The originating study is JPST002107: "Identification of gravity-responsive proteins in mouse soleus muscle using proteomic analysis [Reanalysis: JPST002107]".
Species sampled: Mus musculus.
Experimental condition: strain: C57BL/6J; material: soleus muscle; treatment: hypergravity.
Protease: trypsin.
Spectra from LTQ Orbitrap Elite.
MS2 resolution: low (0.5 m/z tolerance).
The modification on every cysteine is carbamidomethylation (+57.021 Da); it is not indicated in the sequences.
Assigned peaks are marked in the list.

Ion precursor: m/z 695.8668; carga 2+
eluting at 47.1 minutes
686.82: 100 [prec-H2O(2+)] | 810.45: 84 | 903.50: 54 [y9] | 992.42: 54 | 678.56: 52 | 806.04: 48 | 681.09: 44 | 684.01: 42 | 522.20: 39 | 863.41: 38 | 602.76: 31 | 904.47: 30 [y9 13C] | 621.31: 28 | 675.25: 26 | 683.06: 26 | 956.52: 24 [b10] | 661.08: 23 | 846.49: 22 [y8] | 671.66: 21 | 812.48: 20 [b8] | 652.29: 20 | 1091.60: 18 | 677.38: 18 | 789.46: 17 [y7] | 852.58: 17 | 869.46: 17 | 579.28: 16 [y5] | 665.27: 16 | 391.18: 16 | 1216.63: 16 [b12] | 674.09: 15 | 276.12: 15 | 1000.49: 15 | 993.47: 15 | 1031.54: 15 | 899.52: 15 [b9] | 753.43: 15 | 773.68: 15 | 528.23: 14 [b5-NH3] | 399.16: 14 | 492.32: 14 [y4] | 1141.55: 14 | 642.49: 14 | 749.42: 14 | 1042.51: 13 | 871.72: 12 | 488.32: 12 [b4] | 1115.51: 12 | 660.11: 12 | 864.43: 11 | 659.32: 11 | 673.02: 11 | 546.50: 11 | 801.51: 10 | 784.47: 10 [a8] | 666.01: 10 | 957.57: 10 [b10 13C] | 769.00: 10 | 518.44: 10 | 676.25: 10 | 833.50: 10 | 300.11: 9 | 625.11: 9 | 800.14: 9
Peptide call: SMLRGGPLSGPYR
Match confidence: 0.99
Chemical formula: C60H99N19O17S
Calculated monoisotopic mass: 1389.7187 Da
Precursor mass error: +0.2 ppm
Matched intensity: 27%
Backbone bonds with an ion: 7 of 12
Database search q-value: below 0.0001
Organism: Mus musculus
Precursor neutral mass: 1389.719 Da